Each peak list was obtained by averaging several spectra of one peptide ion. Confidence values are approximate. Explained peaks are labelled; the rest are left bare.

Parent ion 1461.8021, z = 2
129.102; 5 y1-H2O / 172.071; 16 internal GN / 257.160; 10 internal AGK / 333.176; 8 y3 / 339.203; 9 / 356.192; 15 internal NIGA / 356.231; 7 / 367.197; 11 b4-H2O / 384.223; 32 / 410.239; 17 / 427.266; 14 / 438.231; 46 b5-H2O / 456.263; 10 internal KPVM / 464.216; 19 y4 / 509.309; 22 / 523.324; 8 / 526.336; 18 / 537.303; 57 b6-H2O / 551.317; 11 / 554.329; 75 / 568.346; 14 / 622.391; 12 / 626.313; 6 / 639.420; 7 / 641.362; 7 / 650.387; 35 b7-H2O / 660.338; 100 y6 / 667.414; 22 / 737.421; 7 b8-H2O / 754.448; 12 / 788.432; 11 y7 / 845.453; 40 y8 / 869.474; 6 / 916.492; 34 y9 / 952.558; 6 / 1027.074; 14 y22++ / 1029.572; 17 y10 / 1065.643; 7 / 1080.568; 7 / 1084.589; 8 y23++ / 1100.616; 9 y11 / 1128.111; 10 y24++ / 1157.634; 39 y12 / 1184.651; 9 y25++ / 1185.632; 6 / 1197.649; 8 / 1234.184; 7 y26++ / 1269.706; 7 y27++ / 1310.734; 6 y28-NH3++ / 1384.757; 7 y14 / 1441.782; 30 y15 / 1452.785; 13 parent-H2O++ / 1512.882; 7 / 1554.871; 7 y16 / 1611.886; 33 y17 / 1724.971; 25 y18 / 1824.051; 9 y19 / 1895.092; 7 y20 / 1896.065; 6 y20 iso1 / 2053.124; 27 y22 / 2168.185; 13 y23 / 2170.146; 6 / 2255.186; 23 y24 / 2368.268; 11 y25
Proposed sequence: GN(deam)LVAVISN(deam)GTAVLGLGNIGALAGKPVMEGK [99%]
Elemental formula: C128H220N34O41S
Calculated monoisotopic mass: 2921.5896 Da
Cleavages seen: 22 of 30
From protein: NADP-dependent malic enzyme (maeB, P76558)
Residues whose order the peaks leave open: G1-V4, G10-T11, N18-I19, P26-V27, E29-K31

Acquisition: Origin (species): Escherichia coli. Fragmentation type: HCD.